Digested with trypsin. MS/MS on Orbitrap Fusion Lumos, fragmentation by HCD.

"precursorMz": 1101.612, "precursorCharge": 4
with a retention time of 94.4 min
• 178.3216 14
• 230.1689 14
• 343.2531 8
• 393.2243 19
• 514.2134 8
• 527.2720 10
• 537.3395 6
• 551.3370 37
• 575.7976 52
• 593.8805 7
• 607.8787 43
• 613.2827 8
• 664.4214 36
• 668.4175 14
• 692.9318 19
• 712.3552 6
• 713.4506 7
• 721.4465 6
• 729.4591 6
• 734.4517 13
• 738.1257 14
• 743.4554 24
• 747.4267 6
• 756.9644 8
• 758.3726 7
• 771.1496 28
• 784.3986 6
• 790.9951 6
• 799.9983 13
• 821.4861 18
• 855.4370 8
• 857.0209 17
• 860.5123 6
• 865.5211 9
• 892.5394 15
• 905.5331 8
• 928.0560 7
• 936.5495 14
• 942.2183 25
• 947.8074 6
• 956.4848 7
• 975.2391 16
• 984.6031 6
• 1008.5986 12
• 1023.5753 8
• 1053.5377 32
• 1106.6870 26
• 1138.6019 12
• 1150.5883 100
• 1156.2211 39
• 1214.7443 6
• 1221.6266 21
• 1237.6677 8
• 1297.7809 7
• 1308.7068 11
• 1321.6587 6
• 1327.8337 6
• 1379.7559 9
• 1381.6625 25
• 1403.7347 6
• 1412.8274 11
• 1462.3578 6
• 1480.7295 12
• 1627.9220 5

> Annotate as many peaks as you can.
230.1689: whole tag
393.2243: y3
514.2134: internal PADTE
527.2720: y9^2+
551.3370: b6^2+
575.7976: y10^2+
607.8787: b7^2+
613.2827: internal PADTEV
664.4214: b8^2+
692.9318: b9^2+
734.4517: b10-H2O^2+
738.1257: b15^3+
743.4554: b10^2+
771.1496: b16^3+
784.3986: y6
790.9951: b11-H2O^2+
799.9983: b11^2+
855.4370: y7
857.0209: b12^2+
865.5211: b19^3+
892.5394: b13^2+
928.0560: b14^2+
942.2183: b21^3+
956.4848: y8
975.2391: b22^3+
1053.5377: y9
1106.6870: b15^2+
1150.5883: y10
1156.2211: b16^2+
1214.7443: b7
1221.6266: y11
1297.7809: b19^2+
1327.8337: b8
1381.6625: y12
1412.8274: b21^2+
1462.3578: b22^2+
1480.7295: y13

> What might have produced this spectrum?
[TMT6plex]-K[TMT6plex]QSLGELIGTLNAAK[TMT6plex]VPADTEVVC[Carbamidomethyl]APPTAYIDFAR
Confidence: high

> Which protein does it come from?
Triosephosphate isomerase (TPI1, P60174), residues 19 to 53.

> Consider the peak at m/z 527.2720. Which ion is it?
Ion y9^2+ is the peak at m/z 527.2720: the last 9 residues (PTAYIDFAR), charge 2+.

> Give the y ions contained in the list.
y3, y6, y7, y8, y9, y10, y11, y12 and y13.